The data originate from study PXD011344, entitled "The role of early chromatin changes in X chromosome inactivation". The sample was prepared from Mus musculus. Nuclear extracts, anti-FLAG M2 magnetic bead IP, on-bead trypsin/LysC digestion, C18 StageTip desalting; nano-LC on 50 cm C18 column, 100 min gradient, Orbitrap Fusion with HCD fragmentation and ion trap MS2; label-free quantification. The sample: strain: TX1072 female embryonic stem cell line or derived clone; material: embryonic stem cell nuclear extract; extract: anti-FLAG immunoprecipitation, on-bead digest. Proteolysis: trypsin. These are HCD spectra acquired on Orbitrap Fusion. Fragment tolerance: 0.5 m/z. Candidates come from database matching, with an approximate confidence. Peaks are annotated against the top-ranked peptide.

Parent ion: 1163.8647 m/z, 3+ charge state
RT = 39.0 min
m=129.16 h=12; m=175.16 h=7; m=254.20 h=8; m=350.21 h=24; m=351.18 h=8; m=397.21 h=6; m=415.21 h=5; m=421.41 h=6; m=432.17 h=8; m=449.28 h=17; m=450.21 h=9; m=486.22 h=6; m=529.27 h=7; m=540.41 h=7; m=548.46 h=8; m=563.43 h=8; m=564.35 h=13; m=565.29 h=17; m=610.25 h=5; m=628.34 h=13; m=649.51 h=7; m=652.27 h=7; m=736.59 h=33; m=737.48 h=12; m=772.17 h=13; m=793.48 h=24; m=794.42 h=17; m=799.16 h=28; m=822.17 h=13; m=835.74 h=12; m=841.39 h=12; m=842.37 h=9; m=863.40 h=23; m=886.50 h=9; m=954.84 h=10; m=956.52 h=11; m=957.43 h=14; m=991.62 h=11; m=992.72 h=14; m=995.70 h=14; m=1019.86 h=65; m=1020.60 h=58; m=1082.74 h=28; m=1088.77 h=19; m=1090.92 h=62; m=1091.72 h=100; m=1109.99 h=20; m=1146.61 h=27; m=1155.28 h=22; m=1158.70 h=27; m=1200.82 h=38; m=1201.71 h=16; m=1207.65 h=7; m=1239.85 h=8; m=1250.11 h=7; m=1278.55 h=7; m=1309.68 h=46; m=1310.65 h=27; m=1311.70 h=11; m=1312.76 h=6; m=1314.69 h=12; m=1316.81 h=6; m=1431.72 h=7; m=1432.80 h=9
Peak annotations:
m/z 564.35: y5
m/z 863.40: y8
m/z 995.70: y18 2+
m/z 1200.82: y22 2+
m/z 1431.72: y26 2+
m/z 954.84: y26 3+
m/z 1020.60: y28 3+
m/z 432.17: b4
m/z 529.27: b5
m/z 628.34: b6
m/z 992.72: b18 2+
m/z 1090.92: b30 3+
m/z 1309.68: y24-H2O 2+
m/z 415.21: b4-NH3
m/z 610.25: b6-H2O
m/z 991.62: y9 or b9
Putative peptide: NDSDPVPEHVPAELPEEKTESPTQPSDTDKNS
Match confidence: fairly high
PTMs: none
Calculated mass: 3488.5703 Da
Precursor error: +0.6 ppm
Explained intensity: 30%
Cleavages seen: 9 of 31
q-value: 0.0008
Protein match: U3 small nucleolar RNA-associated protein 15 homolog (Utp15, Q8C7V3)
Position in protein: 497-528
Protein's organism: Mus musculus
Precursor neutral mass: 3488.572 Da
Order not shown by the fragments: N1-D4, P7-V10, P11-L14, P15-K18, T19-Q24, P25-D27, T28-K30, N31-S32